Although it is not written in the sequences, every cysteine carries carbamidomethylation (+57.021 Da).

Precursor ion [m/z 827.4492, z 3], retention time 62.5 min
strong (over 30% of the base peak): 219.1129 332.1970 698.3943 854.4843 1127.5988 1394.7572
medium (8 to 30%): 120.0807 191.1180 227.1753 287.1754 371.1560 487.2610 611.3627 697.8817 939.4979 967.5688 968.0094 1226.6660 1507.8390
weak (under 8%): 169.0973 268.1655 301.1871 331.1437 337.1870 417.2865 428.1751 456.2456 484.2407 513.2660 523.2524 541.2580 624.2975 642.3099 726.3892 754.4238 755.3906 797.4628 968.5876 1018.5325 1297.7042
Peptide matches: {"FALLTGPGSELPAVCIGVSPGRPGK": 0.99}
Mods: only the fixed ones
Theoretical neutral mass: 2479.3257 Da
Explained intensity: 86%
Assigned peaks:
  301.19 y3
  611.36 y6
  698.39 y7
  797.46 y8
  854.48 y9
  967.57 y10
  1127.60 y11
  1226.67 y12
  1297.70 y13
  1394.76 y14
  697.88 y14++
  1507.84 y15
  754.42 y15++
  939.50 y19++
  968.01 y20++
  1018.53 y21++
  219.11 b2
  332.20 b3
  191.12 a2
  169.10 int. PA
  227.18 int. LL
  268.17 int. PAV
  331.14 int. AVC
  371.16 int. PGSE
  484.24 int. PGSEL
  120.08 imm(F)

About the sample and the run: Species of origin: Homo sapiens. The sample: clinical group: histologically normal; time: adult; material: CD4+ T cells; extract: basic reversed-phase peptide fractionation; method: basic reversed-phase fractionation, LTQ Orbitrap Elite; fraction: 03. Method used for fragmentation: HCD.